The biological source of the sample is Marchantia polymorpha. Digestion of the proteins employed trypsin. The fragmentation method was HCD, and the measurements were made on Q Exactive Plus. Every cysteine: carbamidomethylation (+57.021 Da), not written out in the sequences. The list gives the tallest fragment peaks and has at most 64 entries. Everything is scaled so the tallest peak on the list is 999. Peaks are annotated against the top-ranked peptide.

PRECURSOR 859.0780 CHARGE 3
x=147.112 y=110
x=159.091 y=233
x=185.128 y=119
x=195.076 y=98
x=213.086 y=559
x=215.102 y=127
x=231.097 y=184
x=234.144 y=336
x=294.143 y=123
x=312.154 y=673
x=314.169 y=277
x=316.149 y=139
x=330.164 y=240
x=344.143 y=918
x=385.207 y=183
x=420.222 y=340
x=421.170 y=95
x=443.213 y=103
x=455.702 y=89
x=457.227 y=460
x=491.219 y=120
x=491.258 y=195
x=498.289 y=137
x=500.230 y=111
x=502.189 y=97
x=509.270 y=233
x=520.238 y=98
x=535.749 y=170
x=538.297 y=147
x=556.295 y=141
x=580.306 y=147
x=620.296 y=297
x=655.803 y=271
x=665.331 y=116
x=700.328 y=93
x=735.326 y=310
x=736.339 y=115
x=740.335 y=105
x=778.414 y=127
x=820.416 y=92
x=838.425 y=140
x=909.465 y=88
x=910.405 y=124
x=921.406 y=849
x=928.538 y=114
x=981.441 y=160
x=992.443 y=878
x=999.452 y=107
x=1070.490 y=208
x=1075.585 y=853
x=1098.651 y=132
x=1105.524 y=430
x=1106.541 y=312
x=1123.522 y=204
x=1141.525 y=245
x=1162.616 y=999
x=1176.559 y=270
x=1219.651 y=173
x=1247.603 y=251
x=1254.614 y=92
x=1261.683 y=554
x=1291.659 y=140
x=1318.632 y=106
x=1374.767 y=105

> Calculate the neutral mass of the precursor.
M = (m/z − 1.00728) × 3 = 2574.212 Da.

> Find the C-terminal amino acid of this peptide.
That is lysine (K).

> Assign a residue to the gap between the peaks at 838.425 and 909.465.
Gap 71.040: alanine (A), residue mass 71.037.

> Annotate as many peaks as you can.
992.443 → y8
921.406 → y7
312.154 → b3-18
213.086 → b2-18
1105.524 → y9
420.222 → y3
234.144 → y2
735.326 → y6
620.296 → y5
1176.559 → y10
1247.603 → y11
330.164 → b3
509.270 → int PGGPTV
159.091 → imm. W
1123.522 → y22^2
491.258 → y4
231.097 → b2
838.425 → b9
910.405 → y17-17^2
185.128 → int AI
147.112 → y1
1318.632 → y12
502.189 → int AWDE
820.416 → b9-18
909.465 → b10

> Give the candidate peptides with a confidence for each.
1. ETVPGGPTVACSTAAAIAWDEAWSK 0.99
Probable co-eluting peptide: DDIIVSPSILSANFAR/2 at m/z 859.46, with b3 344.143, b4 457.227, b5 556.295, y6 665.331, y7 778.414, y10 1075.585, y11 1162.616, y12 1261.683, y13 1374.767